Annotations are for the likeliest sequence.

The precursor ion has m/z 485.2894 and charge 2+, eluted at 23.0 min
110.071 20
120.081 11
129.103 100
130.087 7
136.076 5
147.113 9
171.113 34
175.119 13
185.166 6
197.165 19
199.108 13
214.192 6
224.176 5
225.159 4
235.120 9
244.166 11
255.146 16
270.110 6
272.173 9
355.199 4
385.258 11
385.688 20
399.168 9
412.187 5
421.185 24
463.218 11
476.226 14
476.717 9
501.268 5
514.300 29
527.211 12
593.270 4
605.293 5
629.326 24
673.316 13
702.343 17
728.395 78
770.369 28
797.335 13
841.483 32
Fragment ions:
y_1+: 175.119
a_2+: 214.192
b_2-H2O+: 224.176
b_2-NH3+: 225.159
y_2-NH3+: 255.146
y_2+: 272.173
y_3+: 385.258
y_4+: 514.300
y_5+: 629.326
y_6+: 728.395
y_7+: 841.483
Candidate: KIVDEIPR
Conf.: 0.99
PTMs: none | Elemental formula: C43H76N12O13 | Precursor error: -1.3 ppm | Explained intensity: 34% | Precursor neutral mass: 968.564 Da | Residues the ladder does not order: none

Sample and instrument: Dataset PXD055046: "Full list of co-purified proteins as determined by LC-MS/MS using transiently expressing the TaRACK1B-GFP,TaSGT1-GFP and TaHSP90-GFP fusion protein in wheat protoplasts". organism=Triticum aestivum. Sample details: material: protoplasts; genotype: transient expression of TaSGT1-GFP; treatment: bait TaSGT1-GFP; time: 16 h after transfection; extract: immunoprecipitation eluate. Digestion protease: trypsin. Fragmentation: HCD.